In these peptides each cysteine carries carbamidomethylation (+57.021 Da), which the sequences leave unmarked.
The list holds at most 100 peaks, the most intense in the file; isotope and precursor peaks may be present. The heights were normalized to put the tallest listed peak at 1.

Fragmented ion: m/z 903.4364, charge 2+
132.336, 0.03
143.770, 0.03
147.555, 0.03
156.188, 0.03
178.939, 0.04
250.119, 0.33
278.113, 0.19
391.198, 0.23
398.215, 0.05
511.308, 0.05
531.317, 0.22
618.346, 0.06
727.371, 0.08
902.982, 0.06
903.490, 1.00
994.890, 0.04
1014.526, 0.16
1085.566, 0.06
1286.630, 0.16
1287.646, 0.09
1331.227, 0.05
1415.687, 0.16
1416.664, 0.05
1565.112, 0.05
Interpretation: NYIESNASSISEIGHGK - 99%
PTMs: none; Precursor error: -0.5 ppm; Matched intensity: 45%; Cleavages seen: 8 of 16; Protein: Putative inorganic phosphate cotransporter (LOC113498630, A0A7E5W1X6); Residues: 225-241; Protein's organism: Trichoplusia ni; Observed mass: 1804.858 Da
Interpreted peaks: 250.119 -> a2, 278.113 -> b2, 391.198 -> b3, 398.215 -> y4, 511.308 -> y5, 727.371 -> y7, 1014.526 -> y10, 1085.566 -> y11, 1286.630 -> y13, 1415.687 -> y14

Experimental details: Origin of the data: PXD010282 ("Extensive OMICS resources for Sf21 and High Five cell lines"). The study covers Spodoptera frugiperda and Trichoplusia ni. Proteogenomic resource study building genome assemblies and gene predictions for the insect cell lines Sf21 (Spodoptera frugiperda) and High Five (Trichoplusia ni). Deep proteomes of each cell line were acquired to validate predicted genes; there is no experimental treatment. Sample details: strain: High Five; material: cells; extract: tryptic peptides, high pH reversed-phase prefractionated; method: MaxQuant Andromeda peak list, HCD FTMS. Proteolysis was carried out with trypsin. Note that fragments of known charge are reported as if singly charged.